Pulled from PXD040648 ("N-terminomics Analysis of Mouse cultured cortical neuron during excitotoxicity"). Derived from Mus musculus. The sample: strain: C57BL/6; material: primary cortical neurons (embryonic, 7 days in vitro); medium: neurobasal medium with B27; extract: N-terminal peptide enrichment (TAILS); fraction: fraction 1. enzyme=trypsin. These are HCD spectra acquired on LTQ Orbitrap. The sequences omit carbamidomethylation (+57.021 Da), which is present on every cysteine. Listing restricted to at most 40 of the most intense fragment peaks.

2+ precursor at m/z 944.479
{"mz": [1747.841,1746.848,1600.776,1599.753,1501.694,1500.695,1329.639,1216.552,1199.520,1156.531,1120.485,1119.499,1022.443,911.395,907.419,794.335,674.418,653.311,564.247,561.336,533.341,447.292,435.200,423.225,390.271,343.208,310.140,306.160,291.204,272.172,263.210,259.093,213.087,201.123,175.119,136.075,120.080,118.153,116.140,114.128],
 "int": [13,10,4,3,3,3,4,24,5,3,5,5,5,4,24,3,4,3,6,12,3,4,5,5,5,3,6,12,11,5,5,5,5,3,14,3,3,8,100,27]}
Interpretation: [Dimethyl]-LFVGNLPPDITEEEMR (high, 90%)
Modifications: dimethylation on the N-terminus; Theoretical neutral mass: 1886.9448 Da; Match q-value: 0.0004; Protein's organism: Mus musculus; Measured neutral mass: 1886.943 Da
Explained peaks:
mz,ion
114.128,a1
120.080,immonium F
175.119,y1
213.087,internal-PD
259.093,internal-EE
306.160,y2
310.140,internal-PPD
423.225,internal-LPPD
435.200,y3
564.247,y4
653.311,internal-PPDITE
794.335,y6
907.419,y7
1022.443,y8
1119.499,y9
1199.520,y10-17
1216.552,y10
1329.639,y11
1500.695,y13
1501.694,y13 isotope
1599.753,y14
1746.848,y15
1747.841,y15 isotope